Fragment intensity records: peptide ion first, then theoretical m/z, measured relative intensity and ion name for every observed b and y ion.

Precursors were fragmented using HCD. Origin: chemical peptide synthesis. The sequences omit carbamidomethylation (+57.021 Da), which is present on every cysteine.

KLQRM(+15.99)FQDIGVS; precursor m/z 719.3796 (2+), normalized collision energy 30
1. 106.0499=16 (y1)
2. 205.1183=78 (y2)
3. 242.1863=33 (b2)
4. 262.1397=26 (y3)
5. 370.2449=19 (b3)
6. 375.2238=44 (y4)
7. 410.7285=11 (b6(2+))
8. 474.7578=97 (b7(2+))
9. 526.3460=39 (b4)
10. 532.2713=999 (b8(2+))
11. 588.8134=370 (b9(2+))
12. 617.3240=705 (b10(2+))
13. 666.8583=468 (b11(2+))
14. 673.3814=25 (b5)
15. 820.4498=47 (b6)
16. 948.5084=67 (b7)
17. 1063.5353=134 (b8)
18. 1068.5143=15 (y9)
19. 1176.6194=39 (b9)
20. 1196.5729=20 (y10)
21. 1233.6409=97 (b10)
22. 1309.6569=22 (y11)

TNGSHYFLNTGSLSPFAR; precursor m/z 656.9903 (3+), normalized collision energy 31
1. 175.1190=237 (y1)
2. 216.0979=148 (b2)
3. 245.6423=209 (y4(2+))
4. 246.1561=34 (y2)
5. 289.1583=45 (y5(2+))
6. 393.2245=114 (y3)
7. 490.2773=845 (y4)
8. 497.2103=47 (b5)
9. 517.7382=48 (b9(2+))
10. 568.2620=49 (b10(2+))
11. 577.3093=999 (y5)
12. 640.2888=64 (b12(2+))
13. 660.2736=143 (b6)
14. 690.3933=386 (y6)
15. 777.4254=367 (y7)
16. 807.3420=222 (b7)
17. 834.4468=618 (y8)
18. 920.4261=198 (b8)
19. 935.4945=176 (y9)
20. 1034.4690=151 (b9)
21. 1049.5375=61 (y10)

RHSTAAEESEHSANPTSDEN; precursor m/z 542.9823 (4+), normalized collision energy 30
1. 133.0608=404 (y1)
2. 147.5873=5 (b2(2+))
3. 241.6271=24 (b4(2+))
4. 262.1034=26 (y2)
5. 277.1457=40 (b5(2+))
6. 294.1673=21 (b2)
7. 312.6642=44 (b6(2+))
8. 377.1303=12 (y3)
9. 377.1855=60 (b7(2+))
10. 381.1993=6 (b3)
11. 441.5288=9 (b12(3+))
12. 441.7068=42 (b8(2+))
13. 464.1623=11 (y4)
14. 465.2079=11 (b13(3+))
15. 482.2470=17 (b4)
16. 485.2229=14 (b9(2+))
17. 503.2222=87 (b14(3+))
18. 549.7441=12 (b10(2+))
19. 553.2841=55 (b5)
20. 569.2557=31 (b16(3+))
21. 618.2736=72 (b11(2+))
22. 624.3212=45 (b6)
23. 644.2578=11 (y12(2+))
24. 661.7896=83 (b12(2+))
25. 697.3082=178 (b13(2+))
26. 753.3638=43 (b7)
27. 754.3297=999 (b14(2+))
28. 802.8560=11 (b15(2+))
29. 853.3799=18 (b16(2+))
30. 882.4064=26 (b8)
31. 954.4094=92 (b18(2+))
32. 969.4385=4 (b9)
33. 1098.4811=41 (b10)
34. 1235.5399=11 (b11)
35. 1393.6091=5 (b13)
36. 1507.6520=6 (b14)

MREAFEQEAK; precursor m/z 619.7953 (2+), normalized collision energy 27
1. 147.1128=554 (y1)
2. 218.1499=731 (y2)
3. 288.1489=77 (b2)
4. 347.1925=102 (y3)
5. 382.6734=57 (b6(2+))
6. 417.1915=40 (b3)
7. 446.7027=136 (b7(2+))
8. 475.2511=164 (y4)
9. 488.2286=75 (b4)
10. 511.2240=284 (b8(2+))
11. 546.7426=96 (b9(2+))
12. 604.2937=57 (y5)
13. 635.2970=161 (b5)
14. 764.3396=443 (b6)
15. 892.3982=354 (b7)
16. 951.4418=120 (y8)
17. 1021.4407=999 (b8)
18. 1092.4779=532 (b9)

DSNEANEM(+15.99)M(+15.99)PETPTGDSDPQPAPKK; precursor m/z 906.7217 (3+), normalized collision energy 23
1. 147.1128=36 (y1)
2. 203.0663=116 (b2)
3. 317.1092=185 (b3)
4. 372.2605=193 (y3)
5. 383.2345=476 (y7(2+))
6. 443.2976=40 (y4)
7. 446.1518=664 (b4)
8. 484.2640=79 (y9(2+))
9. 517.1889=415 (b5)
10. 540.3504=357 (y5)
11. 570.2882=105 (y11(2+))
12. 620.8120=42 (y12(2+))
13. 631.2318=84 (b6)
14. 669.3384=963 (y13(2+))
15. 719.8622=307 (y14(2+))
16. 760.2744=117 (b7)
17. 765.4617=473 (y7)
18. 832.9099=999 (y16(2+))
19. 906.4276=229 (y17(2+))
20. 967.5208=58 (y9)
21. 979.9453=277 (y18(2+))
22. 1044.4667=176 (y19(2+))
23. 1054.3452=200 (b9)
24. 1101.4882=443 (y20(2+))
25. 1137.0067=379 (y21(2+))
26. 1201.5280=59 (y22(2+))
27. 1280.4406=48 (b11)
28. 1337.6696=160 (y13)
29. 1381.4883=71 (b12)

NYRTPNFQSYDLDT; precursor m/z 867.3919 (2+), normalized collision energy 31
1. 120.0655=120 (y1)
2. 235.0925=310 (y2)
3. 278.1135=90 (b2)
4. 348.1765=56 (y3)
5. 434.2146=478 (b3)
6. 447.2169=164 (b7(2+))
7. 463.2035=28 (y4)
8. 511.2462=178 (b8(2+))
9. 535.2623=477 (b4)
10. 554.7621=207 (b9(2+))
11. 632.3151=28 (b5)
12. 693.8073=50 (b11(2+))
13. 746.3580=582 (b6)
14. 750.3493=19 (b12(2+))
15. 893.4265=634 (b7)
16. 1021.4850=999 (b8)
17. 1108.5171=415 (b9)
18. 1199.5215=28 (y10)
19. 1271.5803=234 (b10)
20. 1386.6073=974 (b11)
21. 1456.6703=73 (y12)
22. 1499.6914=76 (b12)
23. 1614.7183=29 (b13)

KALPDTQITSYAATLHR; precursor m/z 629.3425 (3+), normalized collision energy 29
1. 175.1190=561 (y1)
2. 263.6584=61 (y4(2+))
3. 299.1770=126 (y5(2+))
4. 312.1779=120 (y2)
5. 313.2234=324 (b3)
6. 334.6956=81 (y6(2+))
7. 377.7083=76 (b7(2+))
8. 416.2272=143 (y7(2+))
9. 425.2619=184 (y3)
10. 434.2504=90 (b8(2+))
11. 459.7432=76 (y8(2+))
12. 484.7742=215 (b9(2+))
13. 510.2671=235 (y9(2+))
14. 525.3031=65 (b5)
15. 526.3096=448 (y4)
16. 528.2902=63 (b10(2+))
17. 597.3467=809 (y5)
18. 626.3508=134 (b6)
19. 645.3405=88 (b12(2+))
20. 668.3839=999 (y6)
21. 754.4094=779 (b7)
22. 787.4021=317 (y14(2+))
23. 831.4471=486 (y7)
24. 867.4935=263 (b8)
25. 879.4626=95 (y16(2+))
26. 918.4792=635 (y8)
27. 968.5411=104 (b9)
28. 1019.5269=494 (y9)
29. 1055.5731=202 (b10)
30. 1132.6110=141 (y10)

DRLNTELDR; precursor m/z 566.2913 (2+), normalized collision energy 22
1. 175.1190=315 (y1)
2. 272.1353=31 (b2)
3. 403.2299=73 (y3)
4. 508.7778=999 (y8(2+))
5. 729.3526=76 (b6)
6. 747.3632=21 (y6)
7. 842.4366=23 (b7)
8. 957.4636=254 (b8)

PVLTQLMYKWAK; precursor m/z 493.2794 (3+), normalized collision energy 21
1. 147.1128=32 (y1)
2. 197.1284=192 (b2)
3. 218.1499=6 (y2)
4. 310.2125=31 (b3)
5. 348.1974=8 (y5(2+))
6. 404.2292=23 (y3)
7. 411.2602=8 (b4)
8. 413.7177=29 (y6(2+))
9. 470.2597=30 (y7(2+))
10. 532.3242=26 (y4)
11. 534.2889=27 (y8(2+))
12. 539.3188=92 (b5)
13. 584.8128=132 (y9(2+))
14. 641.3549=999 (y10(2+))
15. 652.4028=90 (b6)
16. 690.8890=264 (y11(2+))
17. 695.3875=117 (y5)
18. 783.4433=8 (b7)
19. 826.4280=79 (y6)
20. 939.5121=25 (y7)
21. 946.5067=6 (b8)